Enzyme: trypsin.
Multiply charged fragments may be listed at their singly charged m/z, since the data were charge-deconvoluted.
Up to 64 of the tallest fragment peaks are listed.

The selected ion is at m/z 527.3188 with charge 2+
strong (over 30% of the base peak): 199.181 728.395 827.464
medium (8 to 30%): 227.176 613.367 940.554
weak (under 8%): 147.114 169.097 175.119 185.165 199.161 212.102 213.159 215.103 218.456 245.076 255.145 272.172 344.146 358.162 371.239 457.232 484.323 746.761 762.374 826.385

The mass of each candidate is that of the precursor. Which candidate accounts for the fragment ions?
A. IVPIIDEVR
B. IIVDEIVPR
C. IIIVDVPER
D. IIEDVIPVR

Option B. Match counts for b and y ions: 3 for A, 9 for B, 4 for C and 6 for D.

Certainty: 0.99
Fragment ions: 175.119 (y1); 185.165 (int. IV-CO); 199.181 (a2); 213.159 (int. IV); 215.103 (int. VD); 227.176 (b2); 245.076 (int. DE); 255.145 (y2-NH3); 272.172 (y2); 344.146 (int. VDE); 358.162 (int. DEI); 371.239 (y3); 457.232 (int. IVDE); 484.323 (y4); 613.367 (y5); 728.395 (y6); 827.464 (y7); 940.554 (y8)